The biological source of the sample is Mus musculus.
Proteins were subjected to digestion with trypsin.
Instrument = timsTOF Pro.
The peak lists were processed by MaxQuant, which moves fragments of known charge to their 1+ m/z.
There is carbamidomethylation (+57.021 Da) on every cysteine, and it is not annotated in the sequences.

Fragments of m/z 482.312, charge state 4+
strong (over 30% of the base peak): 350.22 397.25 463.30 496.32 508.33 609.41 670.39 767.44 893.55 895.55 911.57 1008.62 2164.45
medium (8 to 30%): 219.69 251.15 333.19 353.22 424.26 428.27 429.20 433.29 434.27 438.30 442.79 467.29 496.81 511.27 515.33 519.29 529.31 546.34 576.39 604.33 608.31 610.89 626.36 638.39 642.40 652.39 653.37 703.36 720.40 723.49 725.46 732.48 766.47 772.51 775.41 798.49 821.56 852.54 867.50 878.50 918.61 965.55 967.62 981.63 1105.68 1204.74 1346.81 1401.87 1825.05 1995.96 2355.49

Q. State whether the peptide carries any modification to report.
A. No, none.

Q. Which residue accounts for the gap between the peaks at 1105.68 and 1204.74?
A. With a residue mass of 99.07, valine (V) matches the gap of 99.06.

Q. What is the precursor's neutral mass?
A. The value is 1925.219 Da, the product of (m/z − 1.00728) and 4.

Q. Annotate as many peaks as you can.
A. 397.25 (y3 +HLK) | 496.32 (y4 +V) | 609.41 (y5 +L) | 821.56 (y7 +VL) | 918.61 (y8 +P) | 508.33 (y9(2+) +P) | 670.39 (b5) | 798.49 (b6 +K) | 911.57 (b7 +L) | 1008.62 (b8 +P) | 1105.68 (b9 +P) | 1204.74 (b10 +V) | 353.22 (b3-H2O) | 467.29 (b4-NH3) | 652.39 (b5-H2O) | 653.37 (b5-NH3) | 893.55 (b7-H2O) | 642.40 (a5) | 251.15 (HL internal) | 350.22 (LVH internal) | 428.27 (IWK internal) | 463.30 (LLVH internal)

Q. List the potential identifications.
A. KIEIWKLPPVLLVHLK
Match probability: 0.99

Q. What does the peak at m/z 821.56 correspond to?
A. m/z 821.56 is assigned as y7, that is, the last 7 residues (VLLVHLK), charge 1+.

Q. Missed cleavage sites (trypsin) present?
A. 2 altogether: after K1 and K6.